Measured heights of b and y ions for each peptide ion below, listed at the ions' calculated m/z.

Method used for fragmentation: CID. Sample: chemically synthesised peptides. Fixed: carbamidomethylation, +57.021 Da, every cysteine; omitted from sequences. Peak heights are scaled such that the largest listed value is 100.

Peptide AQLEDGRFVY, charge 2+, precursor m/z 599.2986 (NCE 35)
182.081(7) [y1],
200.103(11) [b2],
281.150(3) [y2],
313.187(7) [b3],
428.218(9) [y3],
442.230(5) [b4],
443.209(2) [y7++],
459.227(10) [b8++],
499.751(29) [y8++],
508.762(100) [b9++],
557.257(4) [b5],
563.780(2) [y9++],
584.319(1) [y4],
641.341(7) [y5],
756.367(14) [y6],
770.379(8) [b7],
885.410(20) [y7],
917.448(11) [b8],
998.494(30) [y8],
1016.516(30) [b9]

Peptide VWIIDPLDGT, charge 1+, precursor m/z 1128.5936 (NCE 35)
399.239(8) [b3],
502.251(87) [y5],
512.323(5) [b4],
617.278(38) [y6],
627.350(27) [b5],
724.403(17) [b6],
730.362(20) [y7],
837.487(42) [b7],
843.446(20) [y8],
952.514(87) [b8],
1009.535(100) [b9],
1029.525(2) [y9]

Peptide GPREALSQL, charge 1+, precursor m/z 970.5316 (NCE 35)
311.183(13) [b3],
440.225(22) [b4],
511.262(13) [b5],
624.346(22) [b6],
660.356(4) [y6],
711.378(26) [b7],
816.457(83) [y7],
839.437(100) [b8],
913.510(17) [y8]

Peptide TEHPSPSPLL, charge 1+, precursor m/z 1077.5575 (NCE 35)
342.239(14) [y3],
368.156(10) [b3],
429.271(4) [y4],
526.324(38) [y5],
552.241(20) [b5],
613.356(14) [y6],
649.294(2) [b6],
710.408(100) [y7],
736.326(14) [b7],
847.467(45) [y8],
946.463(38) [b9],
976.510(1) [y9]

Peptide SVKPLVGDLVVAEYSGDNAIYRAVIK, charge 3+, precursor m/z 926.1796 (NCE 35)
524.319(1) [y9++],
624.408(2) [b6],
749.467(1) [y6],
884.965(1) [y16++],
909.540(2) [b9],
991.041(2) [y18++],
1047.631(2) [y9],
1048.555(3) [y19++],
1077.066(14) [y20++],
1126.600(6) [y21++],
1183.142(3) [y22++],
1209.637(1) [b23++],
1231.668(100) [y23++],
1259.171(2) [b24++],
1295.716(3) [y24++],
1315.713(2) [b25++]

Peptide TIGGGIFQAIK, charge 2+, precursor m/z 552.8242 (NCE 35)
215.139(18) [b2],
260.197(2) [y2],
272.160(2) [b3],
329.182(1) [b4],
331.234(3) [y3],
417.248(1) [y8++],
445.758(6) [y9++],
459.293(3) [y4],
499.287(5) [b6],
502.300(3) [y10++],
606.361(11) [y5],
646.356(1) [b7],
719.445(3) [y6],
774.414(2) [b8],
776.466(3) [y7],
833.488(4) [y8],
845.452(2) [b9],
890.509(100) [y9],
958.536(7) [b10]

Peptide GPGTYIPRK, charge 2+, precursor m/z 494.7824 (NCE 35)
155.081(4) [b2],
212.103(8) [b3],
303.214(6) [y2],
313.151(23) [b4],
338.711(3) [y5++],
389.235(11) [y6++],
400.267(83) [y3],
417.745(20) [y7++],
421.730(28) [b8++],
466.272(40) [y8++],
476.214(100) [b5],
513.351(60) [y4],
589.298(19) [b6],
676.414(92) [y5],
686.351(4) [b7],
777.462(15) [y6],
834.483(27) [y7],
842.452(10) [b8]